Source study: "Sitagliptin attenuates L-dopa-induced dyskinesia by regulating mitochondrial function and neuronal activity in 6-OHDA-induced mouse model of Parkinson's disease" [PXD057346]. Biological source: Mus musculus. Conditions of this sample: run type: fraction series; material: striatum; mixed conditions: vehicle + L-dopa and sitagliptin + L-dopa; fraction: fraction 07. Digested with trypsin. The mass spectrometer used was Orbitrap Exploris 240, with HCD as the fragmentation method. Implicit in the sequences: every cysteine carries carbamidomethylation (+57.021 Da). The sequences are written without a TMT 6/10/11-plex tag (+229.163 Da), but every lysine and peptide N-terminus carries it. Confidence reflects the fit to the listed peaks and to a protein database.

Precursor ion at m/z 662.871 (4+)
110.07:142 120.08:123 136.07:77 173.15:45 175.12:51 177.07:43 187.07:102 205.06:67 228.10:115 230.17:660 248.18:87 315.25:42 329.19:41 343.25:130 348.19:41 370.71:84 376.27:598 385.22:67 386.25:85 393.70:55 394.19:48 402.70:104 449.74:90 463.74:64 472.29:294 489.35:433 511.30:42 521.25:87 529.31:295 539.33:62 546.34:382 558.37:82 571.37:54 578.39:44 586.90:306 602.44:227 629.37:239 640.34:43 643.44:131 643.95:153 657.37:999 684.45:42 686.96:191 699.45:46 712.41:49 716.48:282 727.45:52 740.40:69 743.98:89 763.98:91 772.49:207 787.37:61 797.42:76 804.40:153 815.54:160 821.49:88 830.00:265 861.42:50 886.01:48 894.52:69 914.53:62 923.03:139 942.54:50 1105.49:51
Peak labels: 376.27 y1, 489.35 y2, 602.44 y3, 716.48 y4, 815.54 y5, 586.90 y6++, 643.44 y7++, 686.96 y8++, 743.98 y9++, 772.49 y10++, 830.00 y11++, 894.52 y12++, 923.03 y13++, 343.25 b1, 472.29 b2, 529.31 b3, 657.37 b4, 804.40 b5, 861.42 b6, 1105.49 b8, 699.45 y4-NH3, 578.39 y6-NH3++, 763.98 y10-NH3++, 821.49 y11-NH3++, 886.01 y12-NH3++, 914.53 y13-NH3++, 511.30 b3-H2O, 640.34 b4-NH3, 740.40 b5-CH4SO, 787.37 b5-NH3, 797.42 b6-CH4SO, 315.25 a1, 629.37 a4, 177.07 int. M(ox)G-CO, 187.07 int. EG, 205.06 int. M(ox)G, 558.37 int. SIK, 571.37 int. KVN, 684.45 int. IKVN, 230.17 whole tag, 643.95 y7++ isotope
Candidates, best first:
  LEGQM(ox)GEDGNSIKVNLIK (prob. 0.99)
Theoretical neutral mass: 2647.4823 Da; Share of listed intensity explained: 78%; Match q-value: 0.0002; Measured neutral mass: 2647.455 Da; Residues whose order the peaks leave open: none